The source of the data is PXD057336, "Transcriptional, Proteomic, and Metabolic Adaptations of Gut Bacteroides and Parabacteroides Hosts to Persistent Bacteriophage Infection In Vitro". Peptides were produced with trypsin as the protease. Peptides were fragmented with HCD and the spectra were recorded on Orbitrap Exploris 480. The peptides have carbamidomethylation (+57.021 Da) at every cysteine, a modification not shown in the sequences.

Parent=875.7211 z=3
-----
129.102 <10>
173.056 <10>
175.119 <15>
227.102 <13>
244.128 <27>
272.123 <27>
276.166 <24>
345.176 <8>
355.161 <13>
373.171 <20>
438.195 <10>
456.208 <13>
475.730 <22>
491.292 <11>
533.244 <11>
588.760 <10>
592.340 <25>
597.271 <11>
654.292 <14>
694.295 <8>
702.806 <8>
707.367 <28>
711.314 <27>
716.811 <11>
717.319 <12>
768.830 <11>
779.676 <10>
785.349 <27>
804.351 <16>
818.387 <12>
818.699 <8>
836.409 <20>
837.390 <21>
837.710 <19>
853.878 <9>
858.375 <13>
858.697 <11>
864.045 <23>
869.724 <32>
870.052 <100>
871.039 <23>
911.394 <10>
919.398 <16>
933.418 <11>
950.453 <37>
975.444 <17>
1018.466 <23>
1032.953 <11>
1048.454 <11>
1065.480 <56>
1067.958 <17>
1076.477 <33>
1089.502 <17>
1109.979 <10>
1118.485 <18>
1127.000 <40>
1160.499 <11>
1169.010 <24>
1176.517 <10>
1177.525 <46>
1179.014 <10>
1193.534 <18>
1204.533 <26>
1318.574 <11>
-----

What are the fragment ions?
* 175.119 = y1
* 276.166 = y2
* 491.292 = y4
* 592.340 = y5
* 707.367 = y6
* 836.409 = y7
* 950.453 = y8
* 475.730 = y8(2+)
* 1065.480 = y9
* 533.244 = y9(2+)
* 1193.534 = y10
* 597.271 = y10(2+)
* 654.292 = y11(2+)
* 711.314 = y12(2+)
* 768.830 = y13(2+)
* 804.351 = y14(2+)
* 853.878 = y15(2+)
* 911.394 = y16(2+)
* 975.444 = y17(2+)
* 1032.953 = y18(2+)
* 1076.477 = y19(2+)
* 1127.000 = y20(2+)
* 1177.525 = y21(2+)
* 785.349 = y21(3+)
* 173.056 = b2
* 272.123 = b3
* 373.171 = b4
* 919.398 = b9
* 1018.466 = b10
* 1089.502 = b11
* 1204.533 = b12
* 1318.574 = b13
* 716.811 = b14(2+)
* 933.418 = y8-NH3
* 1048.454 = y9-NH3
* 1176.517 = y10-NH3
* 588.760 = y10-NH3(2+)
* 702.806 = y12-NH3(2+)
* 1067.958 = y19-NH3(2+)
* 1118.485 = y20-NH3(2+)
* 1169.010 = y21-NH3(2+)
* 355.161 = b4-H2O
* 456.208 = b5-H2O
* 244.128 = a3
* 345.176 = a4
* 869.724 = precursor-H2O(3+)
* 870.052 = precursor-NH3(3+)
* 717.319 = b14(2+) iso1

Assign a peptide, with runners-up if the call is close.
N(deam)GVTTSDKDVADNNQDNEDTSKTR 99%